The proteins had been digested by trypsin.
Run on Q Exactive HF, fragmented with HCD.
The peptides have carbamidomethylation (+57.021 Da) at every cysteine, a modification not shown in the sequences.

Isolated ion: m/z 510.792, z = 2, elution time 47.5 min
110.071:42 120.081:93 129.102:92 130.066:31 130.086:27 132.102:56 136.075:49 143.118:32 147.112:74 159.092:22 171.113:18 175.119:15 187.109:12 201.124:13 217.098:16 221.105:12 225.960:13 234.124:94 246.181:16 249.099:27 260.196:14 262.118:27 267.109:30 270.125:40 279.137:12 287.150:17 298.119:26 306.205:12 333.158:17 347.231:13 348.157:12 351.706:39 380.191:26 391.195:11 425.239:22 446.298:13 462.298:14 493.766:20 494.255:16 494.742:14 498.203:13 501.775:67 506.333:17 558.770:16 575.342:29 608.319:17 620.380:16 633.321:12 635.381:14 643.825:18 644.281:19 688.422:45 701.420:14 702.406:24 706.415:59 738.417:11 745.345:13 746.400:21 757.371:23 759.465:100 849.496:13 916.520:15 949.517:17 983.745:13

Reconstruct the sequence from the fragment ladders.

The precursor ion (m/z 510.792, charge 2+) has a neutral mass of 1019.569 Da.

Take water plus a proton (19.018) as the start and read the y series from the C-terminus:
y1 147.112: +128.094 = K
y2 260.196: +113.084 = L/I
y3 347.231: +87.035 = S
y4 446.298: +99.067 = V
y5 575.342: +129.044 = E
y6 688.422: +113.080 = L/I
y7 759.465: +71.043 = A
Spacing between the final y ion and MH+: 261.11 = perhaps F + N (order unknown)

The b series goes from the N-terminus, and its starting value is a proton (1.007):
b2 262.118: +261.111 = perhaps F + N (order unknown)
b3 333.158: +71.040 = A

Sequence with mass gaps: [261.111 Da]ALEVSLK. Mass does not tell L from I, so L stands for either.

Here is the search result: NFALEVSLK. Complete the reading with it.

261.111: NF, 261.111 by calculation
Calculated mass 1019.565 Da; observed 1019.569 Da.

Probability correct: 99%
Fragment ions: [(147.112, "y1"), (260.196, "y2"), (347.231, "y3"), (446.298, "y4"), (575.342, "y5"), (688.422, "y6"), (759.465, "y7"), (262.118, "b2"), (333.158, "b3"), (129.102, "y1-H2O"), (130.086, "y1-NH3"), (234.124, "a2"), (501.775, "precursor-H2O^2"), (120.081, "Imm-F")]